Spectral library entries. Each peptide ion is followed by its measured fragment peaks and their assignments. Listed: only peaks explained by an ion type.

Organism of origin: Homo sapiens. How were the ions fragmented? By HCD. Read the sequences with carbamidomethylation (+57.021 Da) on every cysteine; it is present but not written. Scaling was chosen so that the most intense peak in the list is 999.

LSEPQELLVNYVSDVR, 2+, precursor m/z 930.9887
136.0754 111 immonium Y
175.1186 310 y1
183.1125 184 b2-H2O
198.1233 134 internal-PQ-CO
226.1179 903 internal-PQ
258.1071 137 internal-QE
274.1866 999 y2
312.1550 116 b3-H2O
337.1502 127 internal-EPQ-H2O
355.1603 657 internal-EPQ
468.2441 420 internal-PQEL
476.2455 215 y4
575.3141 199 y5
581.3280 160 internal-PQELL
666.3080 153 b6-H2O
738.3810 214 y6
766.4084 316 y13^2
852.4193 753 y7
951.4854 947 y8
1064.5695 866 y9
1177.6561 573 y10
1306.6980 417 y11
1434.7606 126 y12
1531.8093 266 y13
Assignment confidence: firm

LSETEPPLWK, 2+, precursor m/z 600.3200
102.0555 183 immonium E
129.1025 92 y1-H2O
130.0865 77 y1-NH3
147.1130 140 y1
173.1287 255 a2
183.1131 140 b2-H2O
183.1494 54 internal-PL-CO
189.0872 66 internal-SE-CO
199.0716 60 internal-SE-H2O
201.1237 227 b2
211.1443 46 internal-PL
213.0872 88 internal-ET-H2O
217.0822 103 internal-SE
231.0977 83 internal-ET
300.1195 65 internal-SET-H2O
308.1972 87 internal-PPL
312.1557 120 b3-H2O
318.1296 45 internal-SET
320.6950 43 y5^2
333.1926 101 y2
494.2768 58 internal-PPLW
543.3294 133 y4
640.3826 999 y5
751.4147 79 y6-H2O
769.4258 78 y6
870.4734 223 y7
981.5059 47 y8-H2O
999.5161 154 y8
1086.5482 198 y9
Assignment confidence: firm

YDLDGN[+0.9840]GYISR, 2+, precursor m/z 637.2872
136.0754 999 immonium Y
175.1185 184 y1
201.1229 140 internal-IS
229.1170 117 internal-DL
251.1020 312 a2
262.1507 127 y2
279.0970 556 b2
375.2336 73 y3
595.3184 365 y5
710.3437 131 y6
767.3665 567 y7
882.3932 451 y8
995.4816 211 y9
1110.5017 100 y10
Assignment confidence: firm